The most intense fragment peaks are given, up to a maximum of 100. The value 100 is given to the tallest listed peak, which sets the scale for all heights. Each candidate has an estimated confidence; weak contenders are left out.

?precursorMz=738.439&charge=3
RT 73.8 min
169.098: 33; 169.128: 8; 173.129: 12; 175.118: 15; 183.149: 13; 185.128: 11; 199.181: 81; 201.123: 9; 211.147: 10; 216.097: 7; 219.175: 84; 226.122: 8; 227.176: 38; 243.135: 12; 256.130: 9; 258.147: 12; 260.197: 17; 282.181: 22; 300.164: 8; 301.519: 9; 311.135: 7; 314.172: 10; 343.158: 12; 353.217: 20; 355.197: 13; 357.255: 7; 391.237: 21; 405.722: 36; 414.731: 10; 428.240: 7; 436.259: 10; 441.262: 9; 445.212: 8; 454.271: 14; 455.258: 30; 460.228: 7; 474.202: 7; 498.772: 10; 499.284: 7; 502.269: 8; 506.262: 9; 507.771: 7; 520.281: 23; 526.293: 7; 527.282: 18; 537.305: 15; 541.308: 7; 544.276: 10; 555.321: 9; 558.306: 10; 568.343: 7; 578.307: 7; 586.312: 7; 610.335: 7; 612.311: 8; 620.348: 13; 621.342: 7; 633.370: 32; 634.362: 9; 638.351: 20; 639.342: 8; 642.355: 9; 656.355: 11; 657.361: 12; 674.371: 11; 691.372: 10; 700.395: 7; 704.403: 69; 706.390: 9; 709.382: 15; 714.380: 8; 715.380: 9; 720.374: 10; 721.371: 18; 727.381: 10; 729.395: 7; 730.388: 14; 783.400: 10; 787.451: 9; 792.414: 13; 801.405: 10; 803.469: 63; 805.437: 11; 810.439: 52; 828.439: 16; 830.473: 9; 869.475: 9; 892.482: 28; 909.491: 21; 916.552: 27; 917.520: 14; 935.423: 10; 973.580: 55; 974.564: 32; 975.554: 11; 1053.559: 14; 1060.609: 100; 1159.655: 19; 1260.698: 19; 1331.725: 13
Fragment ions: y2 = 260.197 | y3 = 391.237 | y4 = 520.281 | y5 = 633.370 | y6 = 704.403 | y7 = 803.469 | y8 = 916.552 | y9 = 973.580 | y10 = 1060.609 | b2 = 227.176 | y4-H2O = 502.269 | a2 = 199.181 | int SGL = 258.147 | int IPA = 282.181 | int ALE = 314.172 | int PAIA = 353.217 | int ALEM = 445.212
Suggested sequence: IIPAIATTTATVSGLVALEMIK
Certainty: 99%
Molecular formula: C100H177N23O30S; Theoretical neutral mass: 2212.2752 Da; Share of listed intensity explained: 36%; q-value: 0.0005; Protein match: Ubiquitin-like modifier-activating enzyme 6 (UBA6, A0AVT1); Location: 890-911; Protein's organism: Homo sapiens

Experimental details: Material from Homo sapiens was analysed. Recorded for this sample: material: kidney biopsy, formalin-fixed paraffin-embedded; clinical group: focal segmental glomerulosclerosis (children). The digest was prepared with trypsin. MS2 spectra: HCD, acquired on Q Exactive HF.